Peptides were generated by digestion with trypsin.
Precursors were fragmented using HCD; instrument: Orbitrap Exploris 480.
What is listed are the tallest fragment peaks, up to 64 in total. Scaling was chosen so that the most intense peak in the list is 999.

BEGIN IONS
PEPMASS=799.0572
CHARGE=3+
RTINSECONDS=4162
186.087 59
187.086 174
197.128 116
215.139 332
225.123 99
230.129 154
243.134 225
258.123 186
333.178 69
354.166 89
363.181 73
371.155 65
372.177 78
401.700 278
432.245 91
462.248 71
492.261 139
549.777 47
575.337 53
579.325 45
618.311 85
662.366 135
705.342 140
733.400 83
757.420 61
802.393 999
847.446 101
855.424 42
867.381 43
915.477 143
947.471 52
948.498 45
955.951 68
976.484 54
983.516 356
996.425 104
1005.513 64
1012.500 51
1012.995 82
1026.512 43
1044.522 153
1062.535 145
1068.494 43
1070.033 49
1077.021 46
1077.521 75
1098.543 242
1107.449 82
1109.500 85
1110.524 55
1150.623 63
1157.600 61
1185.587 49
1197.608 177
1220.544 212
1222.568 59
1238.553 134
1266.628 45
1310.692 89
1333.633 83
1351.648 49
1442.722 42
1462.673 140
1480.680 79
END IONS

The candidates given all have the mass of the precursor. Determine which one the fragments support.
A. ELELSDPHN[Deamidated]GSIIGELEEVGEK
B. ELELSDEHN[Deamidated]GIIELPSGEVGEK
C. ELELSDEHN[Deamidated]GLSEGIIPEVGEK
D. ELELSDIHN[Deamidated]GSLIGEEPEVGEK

B

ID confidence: 95%
Fragment ions: 333.178: y3 | 432.245: y4 | 618.311: y6 | 705.342: y7 | 802.393: y8 | 401.700: y8++ | 915.477: y9 | 1044.522: y10 | 1157.600: y11 | 955.951: y18++ | 1012.500: y19++ | 1077.021: y20++ | 243.134: b2 | 372.177: b3 | 1238.553: b11 | 1351.648: b12 | 1480.680: b13 | 1026.512: y10-H2O | 1310.692: y13-NH3 | 1068.494: y20-NH3++ | 225.123: b2-H2O | 354.166: b3-H2O | 1107.449: b10-H2O | 1220.544: b11-H2O | 1333.633: b12-H2O | 1462.673: b13-H2O | 215.139: a2 | 371.155: int(PSGE) | 1012.995: y19++ M+1 | 1077.521: y20++ M+1